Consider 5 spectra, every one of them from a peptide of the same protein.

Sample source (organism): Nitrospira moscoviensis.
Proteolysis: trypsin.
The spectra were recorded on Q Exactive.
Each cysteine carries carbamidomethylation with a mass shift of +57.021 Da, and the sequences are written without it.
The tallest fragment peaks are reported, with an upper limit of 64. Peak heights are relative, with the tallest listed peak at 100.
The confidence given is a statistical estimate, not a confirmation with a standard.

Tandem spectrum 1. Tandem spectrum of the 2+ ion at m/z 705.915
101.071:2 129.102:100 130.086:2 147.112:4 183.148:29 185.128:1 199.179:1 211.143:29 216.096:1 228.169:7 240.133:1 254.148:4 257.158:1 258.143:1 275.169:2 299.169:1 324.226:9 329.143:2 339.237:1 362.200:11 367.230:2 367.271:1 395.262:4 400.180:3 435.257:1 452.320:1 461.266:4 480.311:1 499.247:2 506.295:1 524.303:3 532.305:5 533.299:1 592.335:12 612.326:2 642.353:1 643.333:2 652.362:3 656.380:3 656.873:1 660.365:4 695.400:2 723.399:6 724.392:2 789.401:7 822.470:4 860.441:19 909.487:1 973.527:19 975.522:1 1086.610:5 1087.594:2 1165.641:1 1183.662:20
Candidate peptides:
  VKPLLAEQAVSQK [99%]
Peak annotations: 101.071 -> imm(Q), 129.102 -> y1-H2O, 130.086 -> y1-NH3, 147.112 -> y1, 185.128 -> internal-LA, 211.143 -> b2-NH3, 216.096 -> internal-SQ, 228.169 -> b2, 257.158 -> y2-H2O, 258.143 -> y2-NH3, 275.169 -> y2, 299.169 -> internal-QAV, 324.226 -> internal-PLL, 329.143 -> internal-AEQ, 339.237 -> internal-KPL, 362.200 -> y3, 367.230 -> b7-H2O++, 395.262 -> internal-PLLA, 400.180 -> internal-AEQA, 452.320 -> internal-KPLL, 461.266 -> y4, 524.303 -> internal-PLLAE, 532.305 -> y5, 592.335 -> y11++, 642.353 -> y6-H2O, 643.333 -> y6-NH3, 652.362 -> internal-PLLAEQ, 656.380 -> y12++, 660.365 -> y6, 789.401 -> y7, 860.441 -> y8, 973.527 -> y9, 1086.610 -> y10, 1165.641 -> y11-H2O, 1183.662 -> y11

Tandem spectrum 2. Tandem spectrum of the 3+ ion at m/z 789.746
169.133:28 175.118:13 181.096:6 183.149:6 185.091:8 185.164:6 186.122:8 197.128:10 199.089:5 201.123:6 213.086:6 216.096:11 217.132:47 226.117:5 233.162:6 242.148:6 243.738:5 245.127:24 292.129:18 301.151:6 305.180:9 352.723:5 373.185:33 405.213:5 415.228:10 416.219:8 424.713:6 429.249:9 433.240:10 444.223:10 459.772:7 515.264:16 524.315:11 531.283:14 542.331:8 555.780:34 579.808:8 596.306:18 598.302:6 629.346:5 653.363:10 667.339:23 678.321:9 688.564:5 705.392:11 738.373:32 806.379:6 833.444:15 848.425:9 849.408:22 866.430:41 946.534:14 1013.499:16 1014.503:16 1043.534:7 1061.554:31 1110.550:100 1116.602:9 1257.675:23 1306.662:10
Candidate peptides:
  KGDKLYQIDPVPFQAAYQSAK [99%]
Peak annotations: 169.133 -> internal-PV-CO, 185.091 -> internal-DP-CO, 186.122 -> b2, 197.128 -> internal-PV, 201.123 -> y2-NH3, 213.086 -> internal-DP, 216.096 -> internal-QS, 217.132 -> internal-PF-CO, 242.148 -> internal-QI, 245.127 -> internal-PF, 292.129 -> internal-YQ, 301.151 -> b3, 305.180 -> y3, 373.185 -> internal-PFQ, 405.213 -> internal-LYQ, 415.228 -> y4-H2O, 416.219 -> y4-NH3, 424.713 -> y8-H2O++, 429.249 -> b4, 433.240 -> y4, 444.223 -> internal-PFQA, 524.315 -> b5-H2O, 531.283 -> b9++, 542.331 -> b5, 555.780 -> y10++, 579.808 -> b10++, 596.306 -> y5, 629.346 -> b11++, 667.339 -> y6, 678.321 -> internal-PFQAAY, 705.392 -> b6, 738.373 -> y7, 833.444 -> b7, 848.425 -> y8-H2O, 849.408 -> y8-NH3, 866.430 -> y8, 946.534 -> b8, 1013.499 -> y9, 1014.503 -> y9 M+1, 1043.534 -> b9-H2O, 1061.554 -> b9, 1110.550 -> y10, 1257.675 -> b11, 1306.662 -> y12

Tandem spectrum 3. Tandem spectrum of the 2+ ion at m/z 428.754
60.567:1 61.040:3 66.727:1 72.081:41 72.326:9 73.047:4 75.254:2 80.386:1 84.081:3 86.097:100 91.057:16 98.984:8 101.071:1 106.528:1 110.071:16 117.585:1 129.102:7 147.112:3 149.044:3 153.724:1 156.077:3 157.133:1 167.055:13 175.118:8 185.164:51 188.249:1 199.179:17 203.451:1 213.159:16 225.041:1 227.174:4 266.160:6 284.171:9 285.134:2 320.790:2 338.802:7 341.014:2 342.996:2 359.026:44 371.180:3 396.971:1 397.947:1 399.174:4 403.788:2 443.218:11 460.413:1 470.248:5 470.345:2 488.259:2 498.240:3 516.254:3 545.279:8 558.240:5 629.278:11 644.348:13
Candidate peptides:
  VIVGGFHK [99%]
Peak annotations: 72.081 -> imm(V), 84.081 -> imm(K-NH3), 86.097 -> imm(L/I), 110.071 -> imm(H), 129.102 -> y1-H2O, 147.112 -> y1, 185.164 -> a2, 213.159 -> b2, 266.160 -> y2-H2O, 284.171 -> y2, 285.134 -> internal-FH, 399.174 -> internal-GGFH, 470.248 -> y4-H2O, 488.259 -> y4, 545.279 -> y5, 644.348 -> y6

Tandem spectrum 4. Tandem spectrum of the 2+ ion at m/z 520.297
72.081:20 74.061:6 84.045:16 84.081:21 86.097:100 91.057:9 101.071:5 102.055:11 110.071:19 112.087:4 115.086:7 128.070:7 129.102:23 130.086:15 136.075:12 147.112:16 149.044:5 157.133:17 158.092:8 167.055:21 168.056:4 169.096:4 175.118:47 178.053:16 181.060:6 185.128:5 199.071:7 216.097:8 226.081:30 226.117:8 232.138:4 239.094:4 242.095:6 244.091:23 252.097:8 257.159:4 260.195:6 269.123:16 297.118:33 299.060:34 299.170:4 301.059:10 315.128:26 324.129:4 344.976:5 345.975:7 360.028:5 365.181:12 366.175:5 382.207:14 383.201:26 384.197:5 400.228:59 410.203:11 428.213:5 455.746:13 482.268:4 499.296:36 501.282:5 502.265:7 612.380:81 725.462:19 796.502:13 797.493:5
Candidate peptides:
  ENAILVPQR [99%]
Peak annotations: 72.081 -> imm(V), 84.045 -> imm(E-H2O), 86.097 -> imm(L/I), 101.071 -> imm(Q), 102.055 -> a1, 112.087 -> imm(R-NH3), 157.133 -> internal-AI-CO, 158.092 -> y1-NH3, 175.118 -> y1, 185.128 -> internal-AI, 216.097 -> a2, 226.081 -> b2-H2O, 226.117 -> internal-PQ, 244.091 -> b2, 297.118 -> b3-H2O, 299.170 -> internal-NAI, 315.128 -> b3, 383.201 -> y3-NH3, 400.228 -> y3, 410.203 -> b4-H2O, 428.213 -> b4, 482.268 -> y4-NH3, 499.296 -> y4, 612.380 -> y5, 725.462 -> y6, 796.502 -> y7

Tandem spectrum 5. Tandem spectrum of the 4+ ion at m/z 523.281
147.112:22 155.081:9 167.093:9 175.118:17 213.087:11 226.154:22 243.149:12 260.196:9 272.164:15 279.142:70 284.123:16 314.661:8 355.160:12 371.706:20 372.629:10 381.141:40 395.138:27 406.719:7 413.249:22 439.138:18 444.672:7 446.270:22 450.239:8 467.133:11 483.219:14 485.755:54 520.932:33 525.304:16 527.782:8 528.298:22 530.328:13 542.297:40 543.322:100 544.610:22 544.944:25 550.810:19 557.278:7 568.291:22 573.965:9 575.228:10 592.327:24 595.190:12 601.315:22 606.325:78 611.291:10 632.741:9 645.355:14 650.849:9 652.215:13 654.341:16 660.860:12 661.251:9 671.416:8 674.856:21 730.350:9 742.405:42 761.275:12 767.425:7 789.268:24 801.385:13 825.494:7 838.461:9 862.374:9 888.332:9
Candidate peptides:
  RREDAIATGLQHPDAAQLK [99%]
Peak annotations: 147.112 -> y1, 213.087 -> internal-PD, 260.196 -> y2, 279.142 -> b4++, 284.123 -> internal-PDA, 314.661 -> b5++, 355.160 -> internal-PDAA, 371.706 -> y7++, 406.719 -> b7++, 450.239 -> b12+++, 483.219 -> internal-PDAAQ, 485.755 -> b9++, 520.932 -> b14+++, 530.328 -> y5, 542.297 -> b10++, 544.610 -> b15+++, 544.944 -> b15+++ M+1, 557.278 -> b4, 568.291 -> b16+++, 606.325 -> b11++, 611.291 -> b5-NH3, 645.355 -> y6, 674.856 -> b12++, 742.405 -> y7, 767.425 -> y15++

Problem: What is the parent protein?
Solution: RND efflux system, membrane fusion protein (NITMOv2_0024, A0A0K2G6A9).

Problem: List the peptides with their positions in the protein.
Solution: KGDKLYQIDPVPFQAAYQSAK (94-114), VKPLLAEQAVSQK (134-146), RREDAIATGLQHPDAAQLK (230-248), ENAILVPQR (308-316), VIVGGFHK (363-370).

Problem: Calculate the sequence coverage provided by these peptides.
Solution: 17% of the sequence (70 out of 415 residues).